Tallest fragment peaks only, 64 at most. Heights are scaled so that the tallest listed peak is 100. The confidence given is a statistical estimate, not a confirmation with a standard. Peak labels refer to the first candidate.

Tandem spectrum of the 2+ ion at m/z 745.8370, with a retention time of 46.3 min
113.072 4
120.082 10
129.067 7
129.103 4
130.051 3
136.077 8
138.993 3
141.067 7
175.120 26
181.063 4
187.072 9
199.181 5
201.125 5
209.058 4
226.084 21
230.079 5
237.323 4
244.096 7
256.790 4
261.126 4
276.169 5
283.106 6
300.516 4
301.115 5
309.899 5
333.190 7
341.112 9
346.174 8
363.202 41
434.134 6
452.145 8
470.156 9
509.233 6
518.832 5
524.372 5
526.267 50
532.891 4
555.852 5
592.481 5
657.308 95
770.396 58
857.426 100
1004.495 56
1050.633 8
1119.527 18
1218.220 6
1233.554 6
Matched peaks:
F immonium: 120.082
b2: 129.067
Y immonium: 136.077
y1: 175.120
internal GE: 187.072
internal SI: 201.125
internal EN-18: 226.084
internal ND: 230.079
internal EN: 244.096
y2: 276.169
internal GEN-18: 283.106
internal GEN: 301.115
y3-17: 346.174
y3: 363.202
b5-17: 470.156
y4: 526.267
y5: 657.308
y6: 770.396
y7: 857.426
y8: 1004.495
y9: 1119.527
Peptide: AGENDFSIMYSTR - 99%
Molecular formula: C63H95N17O23S
Monoisotopic mass: 1489.6507 Da
Source protein: Histone-lysine N-methyltransferase KMT5C (KMT5C, Q86Y97)
Taxon: Homo sapiens
Observed mass: 1489.659 Da
Stretches of unproven order: A1-G2, E3-N4

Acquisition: The biological source of the sample is Homo sapiens. Digestion protease: trypsin. Fragmentation = HCD.